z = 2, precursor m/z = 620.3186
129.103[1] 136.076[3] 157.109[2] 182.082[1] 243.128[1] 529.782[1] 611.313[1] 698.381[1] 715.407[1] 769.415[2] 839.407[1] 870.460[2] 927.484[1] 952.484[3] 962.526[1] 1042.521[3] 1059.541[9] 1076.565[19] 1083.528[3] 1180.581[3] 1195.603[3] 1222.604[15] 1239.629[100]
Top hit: RMLGTRATGNY
Reliability: 0.90
Bonds covered: 5 of 10; Protein: DDB1- and CUL4-associated factor 6 (DCAF6, Q58WW2); Taxon: Homo sapiens; Precursor neutral mass: 1238.623 Da; Order taken from the database: G4-R6, A7-N10
Peak assignments: 136.08 immonium Y, 182.08 y1+, 529.78 b10++, 611.31 prec-H2O++, 698.38 b6-NH3+, 715.41 b6+, 769.42 b7-NH3+, 839.41 y8+, 870.46 b8-NH3+, 927.48 b9-NH3+, 952.48 y9+, 1083.53 y10+, 1239.63 prec+

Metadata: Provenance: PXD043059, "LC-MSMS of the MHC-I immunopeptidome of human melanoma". organism=Homo sapiens. Sample conditions: extract: MHC class I immunoprecipitated peptides. Peptides analyzed as is, no protease digest. Run on orbitrap.